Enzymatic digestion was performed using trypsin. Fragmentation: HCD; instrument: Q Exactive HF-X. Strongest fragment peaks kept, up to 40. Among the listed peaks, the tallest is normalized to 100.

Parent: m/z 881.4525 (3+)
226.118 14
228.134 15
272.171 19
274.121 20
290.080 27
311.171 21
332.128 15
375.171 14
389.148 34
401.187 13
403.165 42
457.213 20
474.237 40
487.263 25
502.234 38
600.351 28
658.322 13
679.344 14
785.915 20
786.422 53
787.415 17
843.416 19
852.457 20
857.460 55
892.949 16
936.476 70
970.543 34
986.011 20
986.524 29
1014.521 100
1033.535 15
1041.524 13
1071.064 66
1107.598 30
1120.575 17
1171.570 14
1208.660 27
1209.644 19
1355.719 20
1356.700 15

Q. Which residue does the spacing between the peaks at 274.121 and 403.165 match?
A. The residue mass of glutamate (E) is 129.043, which matches the gap of 129.044.

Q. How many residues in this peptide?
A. A total of 24 residues.

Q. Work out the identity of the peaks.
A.
272.171  y2
487.263  y4
600.351  y5
786.422  y6
857.460  y7
970.543  y8
1107.598  y9
1208.660  y10
1355.719  y11
785.915  y13(2+)
843.416  y14(2+)
892.949  y15(2+)
936.476  y16(2+)
986.011  y17(2+)
1014.521  y18(2+)
1071.064  y19(2+)
1120.575  y20(2+)
274.121  b3
403.165  b4
502.234  b5
375.171  a4
474.237  a5
228.134  int(IN)
290.080  int(GCE)
332.128  int(CEV)
389.148  int(GCEV)

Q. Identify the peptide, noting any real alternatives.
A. LGCEVLGVSVDSQFTHLAWINTPR [0.99]

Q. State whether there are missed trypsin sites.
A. It has none.

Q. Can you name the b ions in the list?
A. b3, b4 and b5.